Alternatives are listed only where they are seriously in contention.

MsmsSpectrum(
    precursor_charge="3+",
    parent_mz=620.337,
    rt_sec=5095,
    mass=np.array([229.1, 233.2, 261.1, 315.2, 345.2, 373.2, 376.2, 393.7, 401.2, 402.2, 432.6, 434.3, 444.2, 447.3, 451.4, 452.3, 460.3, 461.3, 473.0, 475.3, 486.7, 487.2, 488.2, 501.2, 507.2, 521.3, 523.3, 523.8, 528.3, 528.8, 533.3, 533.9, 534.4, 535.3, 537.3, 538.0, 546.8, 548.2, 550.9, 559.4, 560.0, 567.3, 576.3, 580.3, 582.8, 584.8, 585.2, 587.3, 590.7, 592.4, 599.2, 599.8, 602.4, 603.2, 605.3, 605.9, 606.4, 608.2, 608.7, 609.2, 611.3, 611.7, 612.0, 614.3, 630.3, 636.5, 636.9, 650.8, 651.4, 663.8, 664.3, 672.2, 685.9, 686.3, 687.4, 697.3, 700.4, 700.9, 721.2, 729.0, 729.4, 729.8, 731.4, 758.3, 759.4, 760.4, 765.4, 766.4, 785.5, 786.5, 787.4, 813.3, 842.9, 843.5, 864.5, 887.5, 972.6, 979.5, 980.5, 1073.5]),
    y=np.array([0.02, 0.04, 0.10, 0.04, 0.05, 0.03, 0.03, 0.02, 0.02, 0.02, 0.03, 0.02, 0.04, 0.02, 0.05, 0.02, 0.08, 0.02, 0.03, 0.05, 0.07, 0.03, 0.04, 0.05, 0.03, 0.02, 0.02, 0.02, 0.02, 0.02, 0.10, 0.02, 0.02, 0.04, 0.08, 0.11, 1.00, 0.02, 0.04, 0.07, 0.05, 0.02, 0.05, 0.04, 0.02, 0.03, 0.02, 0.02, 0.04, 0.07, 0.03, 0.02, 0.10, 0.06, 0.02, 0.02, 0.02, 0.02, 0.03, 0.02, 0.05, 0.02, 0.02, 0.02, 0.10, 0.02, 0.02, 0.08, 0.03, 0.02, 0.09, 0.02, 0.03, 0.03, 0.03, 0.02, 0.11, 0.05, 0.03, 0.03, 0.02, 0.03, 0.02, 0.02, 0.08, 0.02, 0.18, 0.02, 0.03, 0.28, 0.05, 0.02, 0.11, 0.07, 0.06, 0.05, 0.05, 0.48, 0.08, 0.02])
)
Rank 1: [TMTpro]-EVPGVWQEAVDGIR, probability 0.99
Elemental formula: C77[13C]7H132N20[15N]2O25
Explained intensity: 27%
Fragment matches: 345.2: y3, 460.3: y4, 559.4: y5, 759.4: y7, 887.5: y8, 537.3: y9++, 664.3: y12++, 434.3: b1, 533.3: b2, 687.4: b4, 786.5: b5, 972.6: b6, 650.8: b9++, 700.4: b10++, 842.9: b13++, 602.4: a3, 630.3: y6 or b3, 461.3: y4 M+1, 760.4: y7 M+1, 787.4: b5 M+1

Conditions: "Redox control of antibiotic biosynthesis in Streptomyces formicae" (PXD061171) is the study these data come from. Species sampled: Streptomyces formicae. Conditions of this sample: material: whole-cell biomass; medium: SFM agar; time: 5 days growth. Digestion enzyme: trypsin. Fragmentation was carried out by CID, with Orbitrap Eclipse as the instrument. Fragments were measured at unit resolution, so match them within 0.5 m/z.